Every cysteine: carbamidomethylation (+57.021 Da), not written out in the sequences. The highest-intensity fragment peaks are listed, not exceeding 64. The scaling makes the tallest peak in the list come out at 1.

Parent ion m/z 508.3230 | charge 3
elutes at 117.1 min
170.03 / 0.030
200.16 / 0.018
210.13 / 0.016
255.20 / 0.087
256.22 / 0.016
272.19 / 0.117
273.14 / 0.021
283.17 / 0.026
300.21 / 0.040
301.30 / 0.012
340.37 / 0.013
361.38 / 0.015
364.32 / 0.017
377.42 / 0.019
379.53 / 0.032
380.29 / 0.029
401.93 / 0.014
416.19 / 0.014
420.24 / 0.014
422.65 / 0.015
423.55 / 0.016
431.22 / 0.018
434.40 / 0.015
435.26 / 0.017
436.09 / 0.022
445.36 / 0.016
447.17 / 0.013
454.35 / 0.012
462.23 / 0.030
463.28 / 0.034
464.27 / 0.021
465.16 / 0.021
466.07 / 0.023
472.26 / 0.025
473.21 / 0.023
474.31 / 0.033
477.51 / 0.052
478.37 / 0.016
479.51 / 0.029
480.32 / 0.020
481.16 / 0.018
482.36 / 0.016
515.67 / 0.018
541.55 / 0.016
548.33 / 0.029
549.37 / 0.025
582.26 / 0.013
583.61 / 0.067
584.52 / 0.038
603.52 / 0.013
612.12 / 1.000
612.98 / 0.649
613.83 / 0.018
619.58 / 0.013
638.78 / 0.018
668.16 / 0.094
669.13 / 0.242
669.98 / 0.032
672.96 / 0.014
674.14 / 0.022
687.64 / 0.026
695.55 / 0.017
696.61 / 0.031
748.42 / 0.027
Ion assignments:
mz,ion
272.19,a(2)
300.21,b(2)
477.51,y(4)
478.37,y(4) M+1
548.33,y(5)
612.12,y(11)^2
669.13,y(12)^2
Peptide call: WLGFR[Label:13C(6)]VPLAIVNK[Label:2H(4)]
Est. probability: 99%
Modifications: a heavy SILAC label on R5 and a SILAC label on K13
Precursor mass error: +2.8 ppm
Explained intensity: 43%
Backbone bonds with an ion: 4 of 12
Organism: Homo sapiens
Neutral mass: 1521.947 Da
Residues the ladder does not order: G3-L8, I10-K13

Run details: The origin of the sample is Homo sapiens. Recorded for this sample: strain: RPE-1; material: cell lysate; extract: GFP nanotrap immunoprecipitation; silac channels: GFP (light), GFP-SNX3 (medium), GFP-SNX12 (heavy). enzyme=trypsin. The spectra come from LTQ Orbitrap Velos, and fragmentation was by CID. Fragment tolerance: 0.5 m/z.